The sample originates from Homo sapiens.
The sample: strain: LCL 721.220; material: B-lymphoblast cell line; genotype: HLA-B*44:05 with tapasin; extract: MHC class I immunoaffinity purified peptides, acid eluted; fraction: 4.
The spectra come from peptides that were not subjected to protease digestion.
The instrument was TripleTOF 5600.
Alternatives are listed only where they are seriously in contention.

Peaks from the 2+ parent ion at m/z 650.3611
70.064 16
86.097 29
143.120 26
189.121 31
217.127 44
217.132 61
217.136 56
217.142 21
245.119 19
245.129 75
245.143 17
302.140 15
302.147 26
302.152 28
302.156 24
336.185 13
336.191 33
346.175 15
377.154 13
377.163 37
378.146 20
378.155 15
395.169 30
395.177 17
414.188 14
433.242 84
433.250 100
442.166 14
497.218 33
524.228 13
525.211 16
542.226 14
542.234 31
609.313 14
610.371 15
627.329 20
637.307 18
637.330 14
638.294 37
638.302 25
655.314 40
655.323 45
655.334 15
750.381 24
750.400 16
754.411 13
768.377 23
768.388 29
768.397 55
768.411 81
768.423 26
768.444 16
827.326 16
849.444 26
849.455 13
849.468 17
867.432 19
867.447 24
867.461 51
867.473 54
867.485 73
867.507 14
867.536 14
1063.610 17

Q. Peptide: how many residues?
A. A total of 11 residues.

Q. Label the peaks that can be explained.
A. 189.121 y2, 336.191 y3, 433.242 y4, 395.169 b3, 542.234 b4, 655.323 b5, 768.397 b6, 867.473 b7, 377.154 b3-H2O, 378.146 b3-NH3, 524.228 b4-H2O, 525.211 b4-NH3, 637.307 b5-H2O, 638.294 b5-NH3, 750.400 b6-H2O, 849.468 b7-H2O, 302.147 internal PFG, 70.064 Imm-P, 86.097 Imm-L/I

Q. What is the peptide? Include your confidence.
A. QEHFLIVPFGL
Confidence in the match: confident, 99%

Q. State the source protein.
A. Alpha-adducin (ADD1, P35611), residues 177 to 187.

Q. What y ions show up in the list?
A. y2, y3 and y4.